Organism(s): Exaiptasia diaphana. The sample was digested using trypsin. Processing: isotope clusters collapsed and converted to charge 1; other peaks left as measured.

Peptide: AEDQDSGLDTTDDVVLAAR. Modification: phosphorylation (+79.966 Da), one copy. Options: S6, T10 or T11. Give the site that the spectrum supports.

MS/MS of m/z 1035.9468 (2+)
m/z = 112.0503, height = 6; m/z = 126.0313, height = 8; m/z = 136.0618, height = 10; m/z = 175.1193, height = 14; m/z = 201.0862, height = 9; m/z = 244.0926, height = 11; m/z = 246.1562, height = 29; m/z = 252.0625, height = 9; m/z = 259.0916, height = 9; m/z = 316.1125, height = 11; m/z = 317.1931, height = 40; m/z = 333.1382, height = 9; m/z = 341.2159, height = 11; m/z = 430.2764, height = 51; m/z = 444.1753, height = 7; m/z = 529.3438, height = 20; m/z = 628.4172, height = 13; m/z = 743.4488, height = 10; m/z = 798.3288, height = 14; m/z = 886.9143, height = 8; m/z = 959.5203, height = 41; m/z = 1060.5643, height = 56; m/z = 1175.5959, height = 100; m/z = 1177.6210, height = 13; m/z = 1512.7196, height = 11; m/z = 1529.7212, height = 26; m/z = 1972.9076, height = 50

Fits S6, not T10: y10 at 1060.5643 and y11 at 1175.5959. S6 fits y9 at 959.5203, y10 at 1060.5643 and y11 at 1175.5959; the alternative, T11, fails to. The site is S6, that is, AEDQDS[+79.9663]GLDTTDDVVLAAR.

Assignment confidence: very high, 99%
Ions assigned: 175.1193 = y1, 201.0862 = b2, 244.0926 = internal DQ, 246.1562 = y2, 316.1125 = b3, 317.1931 = y3, 430.2764 = y4, 444.1753 = b4, 529.3438 = y5, 628.4172 = y6, 743.4488 = y7, 798.3288 = b8-98, 886.9143 = y17-98^2+, 959.5203 = y9, 1060.5643 = y10, 1175.5959 = y11, 1512.7196 = y14, 1529.7212 = y15-98